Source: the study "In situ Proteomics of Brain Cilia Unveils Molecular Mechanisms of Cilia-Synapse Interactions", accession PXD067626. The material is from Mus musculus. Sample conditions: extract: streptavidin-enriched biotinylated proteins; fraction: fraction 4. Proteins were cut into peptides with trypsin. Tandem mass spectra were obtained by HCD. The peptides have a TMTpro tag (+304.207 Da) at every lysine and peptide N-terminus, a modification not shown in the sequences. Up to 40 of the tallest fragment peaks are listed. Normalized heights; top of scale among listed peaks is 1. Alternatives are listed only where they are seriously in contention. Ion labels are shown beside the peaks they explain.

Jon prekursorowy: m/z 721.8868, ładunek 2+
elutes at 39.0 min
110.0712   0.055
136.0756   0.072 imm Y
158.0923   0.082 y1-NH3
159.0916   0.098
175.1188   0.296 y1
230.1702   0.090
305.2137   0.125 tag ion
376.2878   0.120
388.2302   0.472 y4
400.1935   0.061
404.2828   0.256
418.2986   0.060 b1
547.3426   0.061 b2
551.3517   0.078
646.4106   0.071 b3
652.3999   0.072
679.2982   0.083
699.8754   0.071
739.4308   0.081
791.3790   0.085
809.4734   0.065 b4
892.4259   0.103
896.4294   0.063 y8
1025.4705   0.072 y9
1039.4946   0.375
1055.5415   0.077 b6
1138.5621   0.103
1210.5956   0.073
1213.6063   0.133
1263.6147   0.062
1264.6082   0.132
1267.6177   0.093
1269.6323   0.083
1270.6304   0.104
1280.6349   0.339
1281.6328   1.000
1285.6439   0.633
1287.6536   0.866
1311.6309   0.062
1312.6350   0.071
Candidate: IEVYMDGGVR
Est. probability: 99%
Modified residues: only the fixed ones | Molecular formula: C57[13C]7H104N14[15N]2O19S | Calculated monoisotopic mass: 1441.7560 Da | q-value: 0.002 | From protein: 2-Hydroxyacid oxidase 2 (Hao2, Q9NYQ2) | Residues: 274-283 | Organism: Mus musculus | Observed mass: 1441.759 Da